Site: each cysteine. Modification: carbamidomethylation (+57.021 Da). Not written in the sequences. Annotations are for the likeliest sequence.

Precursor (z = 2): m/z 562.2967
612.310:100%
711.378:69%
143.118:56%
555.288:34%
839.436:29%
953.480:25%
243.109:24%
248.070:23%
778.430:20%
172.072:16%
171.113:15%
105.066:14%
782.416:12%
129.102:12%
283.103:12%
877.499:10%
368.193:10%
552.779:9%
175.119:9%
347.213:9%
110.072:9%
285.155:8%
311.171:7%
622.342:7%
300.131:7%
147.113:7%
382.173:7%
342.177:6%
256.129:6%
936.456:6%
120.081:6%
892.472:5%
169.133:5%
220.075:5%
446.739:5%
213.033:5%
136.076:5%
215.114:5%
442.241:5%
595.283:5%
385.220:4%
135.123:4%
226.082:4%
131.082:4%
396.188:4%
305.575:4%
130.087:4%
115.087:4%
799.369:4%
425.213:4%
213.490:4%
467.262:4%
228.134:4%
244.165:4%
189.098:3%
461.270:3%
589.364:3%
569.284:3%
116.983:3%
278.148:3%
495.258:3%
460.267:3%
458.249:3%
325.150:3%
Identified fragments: [(175.119, "y(1) +R"), (442.241, "y(4) +P[+15.9949]GP"), (555.288, "y(5) +P[+15.9949]"), (612.310, "y(6) +G"), (711.378, "y(7) +V"), (782.416, "y(8) +A"), (839.436, "y(9) +G"), (953.480, "y(10) +N"), (171.113, "b(2) +GI"), (285.155, "b(3) +N"), (342.177, "b(4) +G"), (425.213, "y(4)-NH3"), (595.283, "y(6)-NH3"), (936.456, "y(10)-NH3"), (325.150, "b(4)-NH3"), (396.188, "b(5)-NH3"), (495.258, "b(6)-NH3"), (143.118, "a(2)"), (172.072, "internal NG"), (228.134, "internal IN"), (243.109, "internal NGA")]
Candidate: GINGAVGP[+15.9949]P[+15.9949]GPR, probability 0.70

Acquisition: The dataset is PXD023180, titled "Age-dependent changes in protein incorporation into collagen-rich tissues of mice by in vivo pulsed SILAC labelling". The sample was prepared from Mus musculus. Conditions of this sample: treatment: pulsed SILAC heavy lysine diet. Cleavage enzyme: trypsin. Fragmentation: HCD.